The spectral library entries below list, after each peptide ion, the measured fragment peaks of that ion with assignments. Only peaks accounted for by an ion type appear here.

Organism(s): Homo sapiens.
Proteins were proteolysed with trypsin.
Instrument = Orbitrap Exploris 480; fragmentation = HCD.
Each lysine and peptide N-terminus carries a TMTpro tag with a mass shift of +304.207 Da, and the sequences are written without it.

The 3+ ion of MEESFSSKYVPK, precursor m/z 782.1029
120.081  827 [immonium F] | 136.076  717 [immonium Y] | 305.215  999 [cleaved tag] | 436.255  197 [b1] | 451.320  802 [y1] |
548.373  930 [y2] | 647.443  129 [y3] | 694.341  170 [b3] | 1015.474  128 [b6]
Confidence in the match: very strong

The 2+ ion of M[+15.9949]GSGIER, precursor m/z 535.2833
112.087  131 [immonium R-NH3] | 158.093  143 [y1-NH3] | 175.119  983 [y1] | 287.135  135 [y2-NH3] | 304.162  82 [y2] |
305.215  73 [cleaved tag] | 474.267  198 [y4] | 503.286  999 [parent-CH4SO²⁺] | 532.305  54 [b3-CH4SO] | 561.299  100 [y5] |
589.326  346 [b4-CH4SO] | 618.320  453 [y6] | 653.325  107 [b4] | 702.409  151 [b5-CH4SO]
Confidence in the match: very strong

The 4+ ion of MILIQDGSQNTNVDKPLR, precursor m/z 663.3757
175.119  129 [y1] | 198.087  39 [internal-SQ-H2O] | 216.098  62 [internal-SQ] | 242.150  39 [internal-IQ] | 244.093  83 [internal-QD] |
305.215  130 [cleaved tag] | 368.229  46 [y3-NH3] | 385.256  181 [y3] | 408.260  87 [a1] | 409.283  179 [y4²⁺] |
436.255  611 [b1] | 466.796  34 [y5²⁺] | 521.344  102 [a2] | 548.333  72 [internal-DK] | 549.339  999 [b2] |
573.351  46 [y7²⁺] | 623.875  53 [y8²⁺] | 634.428  75 [a3] | 680.897  83 [y9²⁺] | 775.507  199 [b4] |
816.953  85 [y12²⁺] | 817.557  121 [y4] | 874.466  72 [y13²⁺] | 929.983  38 [y14-NH3²⁺] | 932.585  38 [y5] |
1145.698  38 [y7] | 1360.788  35 [y9]
Confidence in the match: very strong